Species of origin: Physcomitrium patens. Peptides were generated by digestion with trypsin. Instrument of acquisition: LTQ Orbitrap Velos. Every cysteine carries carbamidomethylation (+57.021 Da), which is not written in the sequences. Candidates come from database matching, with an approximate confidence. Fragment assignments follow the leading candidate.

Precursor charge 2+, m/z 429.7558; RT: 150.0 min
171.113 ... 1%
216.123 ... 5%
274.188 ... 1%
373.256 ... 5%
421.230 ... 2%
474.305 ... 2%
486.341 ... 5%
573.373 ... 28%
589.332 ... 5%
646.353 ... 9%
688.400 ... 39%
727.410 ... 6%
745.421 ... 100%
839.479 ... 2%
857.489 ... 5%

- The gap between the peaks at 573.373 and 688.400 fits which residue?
  The gap is 115.027, which matches aspartate (D), residue mass 115.027.

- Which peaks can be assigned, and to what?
  745.421 y7, 688.400 y6, 573.373 y5, 727.410 y7-H2O, 486.341 y4, 373.256 y3, 274.188 y2, 171.113 b2

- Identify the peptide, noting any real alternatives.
  LGDSLVRV, very strong